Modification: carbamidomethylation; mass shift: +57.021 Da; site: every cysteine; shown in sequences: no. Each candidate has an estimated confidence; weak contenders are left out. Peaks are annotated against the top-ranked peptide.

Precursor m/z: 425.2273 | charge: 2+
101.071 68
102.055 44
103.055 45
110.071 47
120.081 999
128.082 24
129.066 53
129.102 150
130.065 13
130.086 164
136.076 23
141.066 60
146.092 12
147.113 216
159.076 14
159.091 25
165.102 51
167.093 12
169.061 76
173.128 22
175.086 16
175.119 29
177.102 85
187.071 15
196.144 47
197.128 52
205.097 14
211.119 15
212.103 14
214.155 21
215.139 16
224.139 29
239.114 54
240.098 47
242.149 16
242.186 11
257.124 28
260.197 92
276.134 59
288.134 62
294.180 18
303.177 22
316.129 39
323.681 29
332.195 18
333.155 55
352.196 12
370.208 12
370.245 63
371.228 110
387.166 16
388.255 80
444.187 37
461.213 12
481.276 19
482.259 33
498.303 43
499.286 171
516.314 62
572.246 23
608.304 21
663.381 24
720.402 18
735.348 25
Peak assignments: 101.071 imm Q | 102.055 a1 | 120.081 imm F | 129.102 y1-H2O | 130.086 y1-NH3 | 147.113 y1 | 159.076 a2 | 169.061 b2-H2O | 177.102 int. GF-CO | 187.071 b2 | 205.097 int. GF | 214.155 int. QL-CO | 242.149 int. QL | 242.186 y2-H2O | 257.124 int. QQ | 260.197 y2 | 276.134 int. FQ | 316.129 b3-H2O | 323.681 y5-NH3^2 | 332.195 y5^2 | 333.155 int. GFQ | 352.196 y6-NH3^2 | 370.208 int. QQL | 370.245 y3-H2O | 371.228 y3-NH3 | 388.255 y3 | 444.187 b4-H2O | 461.213 int. GFQQ | 498.303 y4-H2O | 499.286 y4-NH3 | 516.314 y4 | 572.246 b5-H2O | 663.381 y5 | 720.402 y6
Plausible peptides: {"EGFQQLK": 0.99}
Modified residues: none
Calculated monoisotopic mass: 848.4392 Da
Error: +1.0 ppm
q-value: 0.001
Organism: Brugia malayi
Neutral mass: 848.440 Da
Residues whose order the peaks leave open: none

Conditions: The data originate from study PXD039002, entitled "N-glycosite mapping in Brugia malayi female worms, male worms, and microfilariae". The sample under study is from Brugia malayi. Sample conditions: material: microfilariae; time: microfilariae; treatment: PNGase F deglycosylation in 18O water; extract: total tryptic peptides (no enrichment). Digestion: trypsin. The measurements used Q Exactive as the mass spectrometer and HCD for fragmentation.